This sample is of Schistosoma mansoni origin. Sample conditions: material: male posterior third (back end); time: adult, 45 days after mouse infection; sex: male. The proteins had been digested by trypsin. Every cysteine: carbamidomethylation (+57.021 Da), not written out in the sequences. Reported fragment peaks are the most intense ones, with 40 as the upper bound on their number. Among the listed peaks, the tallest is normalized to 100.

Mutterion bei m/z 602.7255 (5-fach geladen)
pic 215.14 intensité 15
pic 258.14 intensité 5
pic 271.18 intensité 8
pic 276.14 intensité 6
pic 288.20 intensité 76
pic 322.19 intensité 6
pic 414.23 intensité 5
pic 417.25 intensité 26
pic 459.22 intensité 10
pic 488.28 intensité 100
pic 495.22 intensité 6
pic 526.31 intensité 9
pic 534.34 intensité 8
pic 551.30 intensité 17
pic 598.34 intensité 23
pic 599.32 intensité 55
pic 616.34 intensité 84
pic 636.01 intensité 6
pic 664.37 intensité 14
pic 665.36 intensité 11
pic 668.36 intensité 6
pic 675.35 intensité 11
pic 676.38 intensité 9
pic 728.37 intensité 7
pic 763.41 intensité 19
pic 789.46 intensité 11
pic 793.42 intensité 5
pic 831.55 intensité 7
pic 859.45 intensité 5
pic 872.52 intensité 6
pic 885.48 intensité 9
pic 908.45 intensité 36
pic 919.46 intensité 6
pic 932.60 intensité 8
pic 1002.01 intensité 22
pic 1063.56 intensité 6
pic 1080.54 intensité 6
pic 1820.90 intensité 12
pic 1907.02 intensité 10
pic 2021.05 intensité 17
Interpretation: AGTLAHLEDLRDDKLN[+0.9840]GIISLFQAEIR
Certainty: toss-up, 40%
Annotated peaks: y(2) +IR (288.20) | y(3) +E (417.25) | y(4) +A (488.28) | y(5) +Q (616.34) | y(6) +F (763.41) | b(5) (414.23) | b(6) +H (551.30) | b(7) +L (664.37) | b(8) +E (793.42) | b(9) +D (908.45) | b(17) (1820.90) | y(2)-NH3 (271.18) | y(5)-H2O (598.34) | y(7)-NH3 (859.45) | p-NH3^5 (599.32) | internal TL (215.14) | internal FQ (276.14) | internal LAH (322.19) | internal HLED (495.22)